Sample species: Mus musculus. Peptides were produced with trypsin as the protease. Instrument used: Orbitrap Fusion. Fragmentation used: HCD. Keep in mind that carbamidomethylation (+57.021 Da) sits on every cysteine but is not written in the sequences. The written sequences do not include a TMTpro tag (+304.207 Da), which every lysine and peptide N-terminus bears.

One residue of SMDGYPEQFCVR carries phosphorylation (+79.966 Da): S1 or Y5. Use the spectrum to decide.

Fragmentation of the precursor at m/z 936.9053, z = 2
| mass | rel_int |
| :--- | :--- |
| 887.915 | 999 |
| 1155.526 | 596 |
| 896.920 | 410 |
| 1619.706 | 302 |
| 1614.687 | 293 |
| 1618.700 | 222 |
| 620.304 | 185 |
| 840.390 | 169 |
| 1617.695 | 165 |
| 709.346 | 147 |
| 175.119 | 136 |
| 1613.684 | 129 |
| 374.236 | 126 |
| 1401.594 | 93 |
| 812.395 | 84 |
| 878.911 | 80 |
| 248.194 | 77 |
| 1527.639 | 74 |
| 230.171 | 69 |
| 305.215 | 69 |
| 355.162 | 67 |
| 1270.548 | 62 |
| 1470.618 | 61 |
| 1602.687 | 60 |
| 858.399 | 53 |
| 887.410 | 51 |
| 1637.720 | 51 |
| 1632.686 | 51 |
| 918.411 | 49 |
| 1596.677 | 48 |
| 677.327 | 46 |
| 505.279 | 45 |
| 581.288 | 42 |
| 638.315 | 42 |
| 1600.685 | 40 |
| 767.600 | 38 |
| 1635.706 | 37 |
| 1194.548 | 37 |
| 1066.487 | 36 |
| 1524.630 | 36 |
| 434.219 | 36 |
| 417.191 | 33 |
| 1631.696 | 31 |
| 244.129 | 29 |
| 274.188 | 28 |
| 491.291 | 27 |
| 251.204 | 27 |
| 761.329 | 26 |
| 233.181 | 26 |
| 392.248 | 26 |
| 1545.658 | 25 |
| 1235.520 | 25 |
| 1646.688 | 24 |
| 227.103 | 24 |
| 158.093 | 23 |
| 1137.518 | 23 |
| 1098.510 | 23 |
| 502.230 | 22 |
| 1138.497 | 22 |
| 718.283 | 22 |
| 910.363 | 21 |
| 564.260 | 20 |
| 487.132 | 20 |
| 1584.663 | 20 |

Site = S1; peptide = S[Phospho]MDGYPEQFCVR. Judged by y9 at 1155.526, y10 at 1270.548 and y11 at 1401.594, the fit is to S1 and not to Y5.

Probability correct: 99%
Peak identities: 175.119 -> y1 +R, 274.188 -> y2 +V, 434.219 -> y3 +C, 581.288 -> y4 +F, 709.346 -> y5 +Q, 1098.510 -> y8 +YPE, 1155.526 -> y9 +G, 1270.548 -> y10 +D, 1401.594 -> y11 +M, 718.283 -> b3 +S[Phospho]MD, 158.093 -> y1-17, 417.191 -> y3-17, 564.260 -> y4-17, 918.411 -> y7-17, 1137.518 -> y9-18, 1138.497 -> y9-17, 505.279 -> b2-98, 620.304 -> b3-98, 677.327 -> b4-98, 840.390 -> b5-98, 1066.487 -> b7-98, 1194.548 -> b8-98, 887.915 -> parent-98^2, 227.103 -> int. PE, 355.162 -> int. PEQ, 502.230 -> int. PEQF, 761.329 -> int. PEQFCV, 305.215 -> intact tag